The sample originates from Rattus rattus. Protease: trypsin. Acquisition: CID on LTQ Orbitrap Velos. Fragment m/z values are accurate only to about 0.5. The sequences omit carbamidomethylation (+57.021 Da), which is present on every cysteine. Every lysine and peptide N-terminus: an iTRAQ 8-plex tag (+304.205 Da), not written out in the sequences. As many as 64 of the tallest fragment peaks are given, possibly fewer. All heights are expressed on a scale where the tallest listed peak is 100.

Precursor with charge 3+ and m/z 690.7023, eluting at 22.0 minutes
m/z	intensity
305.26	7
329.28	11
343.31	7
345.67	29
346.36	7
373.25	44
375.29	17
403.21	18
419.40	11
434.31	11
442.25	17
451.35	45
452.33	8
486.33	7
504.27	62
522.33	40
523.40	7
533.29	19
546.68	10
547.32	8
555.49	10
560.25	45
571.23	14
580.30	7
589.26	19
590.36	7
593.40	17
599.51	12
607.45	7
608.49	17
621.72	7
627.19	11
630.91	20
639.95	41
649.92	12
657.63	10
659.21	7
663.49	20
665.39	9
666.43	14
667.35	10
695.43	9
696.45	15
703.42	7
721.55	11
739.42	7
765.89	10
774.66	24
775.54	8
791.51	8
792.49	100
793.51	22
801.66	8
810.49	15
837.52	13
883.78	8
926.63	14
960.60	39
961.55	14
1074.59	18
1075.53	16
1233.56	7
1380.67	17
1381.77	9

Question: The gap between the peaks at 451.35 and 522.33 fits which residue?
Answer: That is a gap of 70.98, so it matches alanine (A) (residue mass 71.04).

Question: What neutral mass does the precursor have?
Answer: The expression (m/z − 1.00728) × 3 evaluates to 2069.085 Da.

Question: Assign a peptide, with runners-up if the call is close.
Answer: EVSTAPAGTDM(ox)PAAK (99%)

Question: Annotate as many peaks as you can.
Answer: y1+ at 451.35 | y2+ at 522.33 | y3+ at 593.40 | y5+ at 837.52 | y5++ at 419.40 | y10++ at 639.95 | b1+ at 434.31 | b2+ at 533.29 | b4+ at 721.55 | b5+ at 792.49 | b7+ at 960.60 | b9++ at 560.25 | b10+ at 1233.56 | b11+ at 1380.67 | b12++ at 739.42 | y2-H2O+ at 504.27 | y10-H2O++ at 630.91 | y11-H2O++ at 666.43 | b4-H2O+ at 703.42 | b10-H2O++ at 608.49 | b13-H2O++ at 765.89 | y1+ M+1 at 452.33 | y2+ M+1 at 523.40 | b5+ M+1 at 793.51 | b7+ M+1 at 961.55 | b11+ M+1 at 1381.77

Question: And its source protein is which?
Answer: Polycomb protein EED (Eed, A0A8J8YPE2, Rattus norvegicus), residues 64 to 78.

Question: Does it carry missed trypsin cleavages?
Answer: None present.

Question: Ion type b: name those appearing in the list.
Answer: b1, b2, b4, b5, b7, b9, b10, b11 and b12.

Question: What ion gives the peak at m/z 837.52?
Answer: The ion observed at m/z 837.52 is y5+. It represents the last 5 residues (MPAAK), charge 1+.